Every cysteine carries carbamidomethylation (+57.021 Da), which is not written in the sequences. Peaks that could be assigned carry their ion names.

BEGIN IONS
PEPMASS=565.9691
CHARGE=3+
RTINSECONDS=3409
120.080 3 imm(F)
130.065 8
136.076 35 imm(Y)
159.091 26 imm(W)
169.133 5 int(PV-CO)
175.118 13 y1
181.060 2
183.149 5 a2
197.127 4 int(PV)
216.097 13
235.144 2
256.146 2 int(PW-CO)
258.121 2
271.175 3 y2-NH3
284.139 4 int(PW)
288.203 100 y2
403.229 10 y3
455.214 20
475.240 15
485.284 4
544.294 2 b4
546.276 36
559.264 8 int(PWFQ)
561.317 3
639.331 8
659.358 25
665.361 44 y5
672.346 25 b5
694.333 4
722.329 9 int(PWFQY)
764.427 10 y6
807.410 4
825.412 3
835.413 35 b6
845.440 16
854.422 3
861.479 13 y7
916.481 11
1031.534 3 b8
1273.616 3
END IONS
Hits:
#1 IPWFQYPVVYDIR	0.99
Mods: none; Chemical formula: C85H118N18O19; Calculated mass: 1694.8821 Da; Intensity explained: 66%; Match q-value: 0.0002; Protein's organism: Nezara viridula; Order taken from the database: I1-F4, V9-Y10
Likely also present: SQPLEDIAWLAWNR, 3+, precursor 566.96. Ions: 216.097 b2, 475.240 y3, 546.276 y4, 659.358 y5, 845.440 y6, 854.422 b8, 916.481 y7

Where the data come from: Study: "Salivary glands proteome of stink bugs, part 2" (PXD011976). This one is from Nezara viridula. Salivary gland proteomes of two phytophagous stink bugs, the invasive brown marmorated stink bug and the native southern green stink bug, were characterised by LC-MS/MS to compare salivary protein functions relevant to plant-insect interactions. This part of the dataset holds the southern green stink bug sample. Experimental condition: material: salivary glands; sex and stage: mature female; extract: soluble protein extract, trypsin digest. Protease: trypsin. The peptides were measured on Q Exactive Plus.